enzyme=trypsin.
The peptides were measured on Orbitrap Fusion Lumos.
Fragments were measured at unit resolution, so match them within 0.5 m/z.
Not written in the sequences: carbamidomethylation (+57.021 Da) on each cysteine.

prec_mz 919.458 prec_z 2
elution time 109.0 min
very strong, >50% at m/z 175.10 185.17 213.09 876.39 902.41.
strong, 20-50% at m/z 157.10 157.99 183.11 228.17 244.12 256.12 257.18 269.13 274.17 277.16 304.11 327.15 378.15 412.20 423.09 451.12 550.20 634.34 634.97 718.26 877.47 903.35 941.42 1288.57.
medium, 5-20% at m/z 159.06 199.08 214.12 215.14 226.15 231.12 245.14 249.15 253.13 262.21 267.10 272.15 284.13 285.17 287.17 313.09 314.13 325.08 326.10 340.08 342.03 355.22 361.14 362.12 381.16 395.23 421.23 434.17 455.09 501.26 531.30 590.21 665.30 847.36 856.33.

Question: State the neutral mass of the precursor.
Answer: A neutral mass of 1836.901 Da follows from (m/z − 1.00728) × 2.

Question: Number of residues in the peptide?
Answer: Number of residues: 15.

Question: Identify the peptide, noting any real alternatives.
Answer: VLNEDGLRFEDEFVR (prob. 0.99)

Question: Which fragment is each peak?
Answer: 157.10 [y1-18], 175.10 [y1], 185.17 [a2], 213.09 [b2], 256.12 [y2-18], 274.17 [y2], 327.15 [b3], 421.23 [y3], 550.20 [y4], 634.34 [y10^2+], 665.30 [y5], 941.42 [y7], 1288.57 [b11]

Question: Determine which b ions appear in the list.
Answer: b2, b3 and b11.

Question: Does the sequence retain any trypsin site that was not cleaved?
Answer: 1, on the C-terminal side of R8.